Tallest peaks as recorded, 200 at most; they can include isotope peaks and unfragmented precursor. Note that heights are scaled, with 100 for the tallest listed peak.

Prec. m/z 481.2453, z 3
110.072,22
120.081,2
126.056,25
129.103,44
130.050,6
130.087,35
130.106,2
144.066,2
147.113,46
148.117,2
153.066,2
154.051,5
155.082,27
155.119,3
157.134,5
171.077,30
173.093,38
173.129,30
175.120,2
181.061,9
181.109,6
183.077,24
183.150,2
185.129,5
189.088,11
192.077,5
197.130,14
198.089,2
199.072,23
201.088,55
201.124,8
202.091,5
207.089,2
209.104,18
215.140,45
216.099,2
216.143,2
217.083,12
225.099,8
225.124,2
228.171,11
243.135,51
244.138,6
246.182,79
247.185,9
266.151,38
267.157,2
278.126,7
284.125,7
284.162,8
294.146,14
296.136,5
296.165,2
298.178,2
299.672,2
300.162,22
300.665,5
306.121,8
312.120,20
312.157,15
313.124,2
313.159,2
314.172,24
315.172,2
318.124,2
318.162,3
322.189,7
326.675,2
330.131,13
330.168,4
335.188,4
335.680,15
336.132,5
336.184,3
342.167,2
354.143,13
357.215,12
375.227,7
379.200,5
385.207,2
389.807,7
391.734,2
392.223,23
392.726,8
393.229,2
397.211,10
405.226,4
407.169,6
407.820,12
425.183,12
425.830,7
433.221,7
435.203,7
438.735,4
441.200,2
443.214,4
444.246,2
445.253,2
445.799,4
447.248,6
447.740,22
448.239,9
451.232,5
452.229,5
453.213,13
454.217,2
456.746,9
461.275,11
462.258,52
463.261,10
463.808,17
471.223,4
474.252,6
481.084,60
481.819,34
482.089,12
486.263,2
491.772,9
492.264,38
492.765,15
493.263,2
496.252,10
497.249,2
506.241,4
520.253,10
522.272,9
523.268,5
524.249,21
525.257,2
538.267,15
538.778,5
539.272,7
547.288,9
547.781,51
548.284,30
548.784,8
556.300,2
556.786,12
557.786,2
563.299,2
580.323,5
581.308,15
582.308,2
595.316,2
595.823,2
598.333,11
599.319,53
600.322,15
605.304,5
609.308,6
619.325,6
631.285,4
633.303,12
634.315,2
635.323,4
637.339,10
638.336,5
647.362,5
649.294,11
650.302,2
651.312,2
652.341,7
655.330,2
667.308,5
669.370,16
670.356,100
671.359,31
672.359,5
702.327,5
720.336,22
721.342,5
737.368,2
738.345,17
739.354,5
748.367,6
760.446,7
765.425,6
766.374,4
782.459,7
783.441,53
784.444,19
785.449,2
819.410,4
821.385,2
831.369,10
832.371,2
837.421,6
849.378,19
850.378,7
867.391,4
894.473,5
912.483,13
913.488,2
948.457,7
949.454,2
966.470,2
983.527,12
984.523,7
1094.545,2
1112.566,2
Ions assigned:
y1 147.113
y2 246.182
y3 375.227
y4 462.258
y5 599.319
y5^2 300.162
y6 670.356
y6^2 335.680
y7 783.441
y7^2 392.223
y8 912.483
y8^2 456.746
y9 983.527
y9^2 492.264
y10 1112.566
y10^2 556.786
b2 217.083
b3 330.168
y1-H2O 129.103
y1-NH3 130.087
y2-H2O 228.171
y3-H2O 357.215
y4-H2O 444.246
y5-H2O 581.308
y6-H2O 652.341
y6-H2O^2 326.675
y7-H2O 765.425
y8-H2O 894.473
y8-H2O^2 447.740
y10-H2O 1094.545
y10-H2O^2 547.781
b2-H2O 199.072
b3-H2O 312.157
b4-H2O 441.200
a2 189.088
IA-CO internal 157.134
EA-CO internal 173.093
SL-CO internal 173.129
AH-CO internal 181.109
EA-H2O internal 183.077
IA internal 185.129
EA internal 201.088
SL internal 201.124
HS-H2O internal 207.089
AH internal 209.104
LE-CO internal 215.140
HS internal 225.099
LE-H2O internal 225.124
LE internal 243.135
AHS-H2O internal 278.126
AHS internal 296.136
LEA-H2O internal 296.165
EAE-H2O internal 312.120
LEA internal 314.172
IAH internal 322.189
EAE internal 330.131
HSQ(+0.98)-H2O internal 336.132
HSQ(+0.98) internal 354.143
AEIA internal 385.207
AHSQ(+0.98) internal 425.183
LEAE internal 443.214
EIAH internal 451.232
HSQ(+0.98)V internal 453.213
Imm-H 110.072
y1-H2O 13C 130.106
y1 13C 148.117
EA internal 13C 202.091
LE-CO internal 13C 216.143
LE internal 13C 244.138
y2 13C 247.185
y5^2 13C 300.665
EAE-H2O internal 13C 313.124
b3-H2O 13C 313.159
LEA internal 13C 315.172
y6^2 13C 336.184
y7^2 13C 392.726
y7^2 13C2 393.229
y8-H2O^2 13C 448.239
HSQ(+0.98)V internal 13C 454.217
y4 13C 463.261
y9^2 13C 492.765
y9^2 13C2 493.263
y10-H2O^2 13C 548.284
y10-H2O^2 13C2 548.784
y5-H2O 13C 582.308
y5 13C 600.322
y6 13C 671.359
y6 13C2 672.359
y7 13C 784.444
y7 13C2 785.449
y8 13C 913.488
y9 13C 984.523
Candidate sequences:
1. ESLEAEIAHSQ(+0.98)VK: very strong, 99%
Modifications: deamidation on Q11
Molecular formula: C61H100N16O24
Theoretical neutral mass: 1440.7096 Da
Error: +3.1 ppm
Explained intensity: 64%
Backbone bonds with an ion: 11 of 12
Protein match: Intraflagellar transport protein 74 homolog (IFT74, Q96LB3)
Location: 259-271
Protein's organism: Homo sapiens
Residues whose order the peaks leave open: E1-S2

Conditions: The sample was taken from Homo sapiens. The proteins were cleaved with trypsin. Fragmentation: HCD.